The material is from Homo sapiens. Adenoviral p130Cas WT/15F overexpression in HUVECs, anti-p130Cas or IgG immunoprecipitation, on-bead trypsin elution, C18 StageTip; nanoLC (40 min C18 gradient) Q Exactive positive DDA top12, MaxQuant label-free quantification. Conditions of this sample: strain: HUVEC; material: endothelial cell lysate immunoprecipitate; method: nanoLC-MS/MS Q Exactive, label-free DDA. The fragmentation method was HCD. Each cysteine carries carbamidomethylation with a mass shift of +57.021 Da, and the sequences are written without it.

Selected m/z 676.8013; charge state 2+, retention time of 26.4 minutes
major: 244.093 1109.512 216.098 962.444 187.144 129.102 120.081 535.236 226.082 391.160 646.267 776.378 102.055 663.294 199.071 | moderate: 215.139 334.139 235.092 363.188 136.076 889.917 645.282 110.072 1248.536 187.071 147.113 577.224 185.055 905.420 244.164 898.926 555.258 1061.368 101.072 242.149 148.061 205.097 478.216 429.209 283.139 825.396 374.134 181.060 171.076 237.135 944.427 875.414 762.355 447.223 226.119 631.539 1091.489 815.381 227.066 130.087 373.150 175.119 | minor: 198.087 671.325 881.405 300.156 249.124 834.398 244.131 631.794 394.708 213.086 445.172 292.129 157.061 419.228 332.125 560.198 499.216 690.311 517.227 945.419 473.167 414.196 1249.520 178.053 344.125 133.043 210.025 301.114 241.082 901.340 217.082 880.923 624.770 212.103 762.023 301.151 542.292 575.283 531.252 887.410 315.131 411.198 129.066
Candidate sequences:
1) NEFGEIQGDKSE | 0.99
Modified residues: none
Chemical formula: C56H85N15O24
Error: -0.8 ppm
Share of listed intensity explained: 64%
Bonds covered: 10 of 11
Organism: Homo sapiens
Observed mass: 1351.588 Da
Identified fragments: 244.09 (b2), 1109.51 (y10), 216.10 (a2), 962.44 (y9), 120.08 (immonium F), 535.24 (y5), 226.08 (b2-H2O), 391.16 (b3), 646.27 (y6-NH3), 776.38 (y7), 102.06 (immonium E), 663.29 (y6), 334.14 (int(EFG)), 235.09 (y2), 363.19 (y3), 645.28 (y6-H2O), 187.07 (int(GE)), 577.22 (b5), 905.42 (y8), 555.26 (y10++), 101.07 (immonium Q), 242.15 (int(IQ)), 148.06 (y1), 205.10 (int(FG)), 478.22 (y4), 429.21 (int(QGDK)), 374.13 (b3-NH3), 944.43 (y9-H2O), 447.22 (int(FGEI)), 227.07 (b2-NH3), 373.15 (b3-H2O), 300.16 (int(GEI)), 244.13 (int(DK)), 560.20 (b5-NH3), 690.31 (b6), 517.23 (y5-H2O), 945.42 (y9-NH3), 414.20 (int(IQGD)), 301.11 (int(QGD)), 217.08 (y2-H2O), 301.15 (int(GDK)), 887.41 (y8-H2O)